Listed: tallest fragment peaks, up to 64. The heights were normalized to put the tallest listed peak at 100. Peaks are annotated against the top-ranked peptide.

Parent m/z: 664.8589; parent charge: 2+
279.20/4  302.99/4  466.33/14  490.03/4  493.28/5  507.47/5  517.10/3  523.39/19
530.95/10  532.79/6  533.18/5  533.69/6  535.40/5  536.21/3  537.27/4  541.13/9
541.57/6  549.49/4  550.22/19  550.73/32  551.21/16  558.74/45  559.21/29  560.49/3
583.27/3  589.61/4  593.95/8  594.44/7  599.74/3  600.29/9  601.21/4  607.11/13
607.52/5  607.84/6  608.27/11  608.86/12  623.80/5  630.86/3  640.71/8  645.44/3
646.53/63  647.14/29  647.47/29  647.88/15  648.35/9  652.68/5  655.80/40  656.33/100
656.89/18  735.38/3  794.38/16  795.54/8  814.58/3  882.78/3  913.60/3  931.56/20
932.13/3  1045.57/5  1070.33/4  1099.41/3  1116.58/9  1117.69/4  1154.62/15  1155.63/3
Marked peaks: 594.44 [y4], 794.38 [y6], 931.56 [y7], 466.33 [y7++], 1045.57 [y8], 523.39 [y8++], 1116.58 [y9], 558.74 [y9++], 535.40 [b5], 735.38 [b7], 1154.62 [b10], 913.60 [y7-H2O], 646.53 [b6-H2O], 656.33 [precursor-H2O++], 795.54 [y6 13C], 1117.69 [y9 13C], 1155.63 [b10 13C]
Best match: IVANHEAYQKR
P(correct): 0.99
Alternative assignments: none in contention
Mods: none
Intensity explained: 44%
Cleavages seen: 6 of 10
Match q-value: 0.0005
From protein: Ethanolamine-phosphate cytidylyltransferase (PECT1, Q9ZVI9)
Position in protein: 390-400
Precursor neutral mass: 1327.703 Da
Residues the ladder does not order: I1-V2, E6-A7, Y8-K10

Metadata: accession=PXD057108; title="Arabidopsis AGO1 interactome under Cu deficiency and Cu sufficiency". In terms of species, the sample is from Arabidopsis thaliana. Conditions of this sample: strain: Col-0; material: seedlings; time: 12 days growth; extract: Strep-Tactin affinity purification of TST-AGO1 complexes. The peptides result from digestion with trypsin. Spectra were acquired by CID fragmentation; the instrument was Orbitrap Fusion. Expect fragment mass errors of up to 0.5 m/z.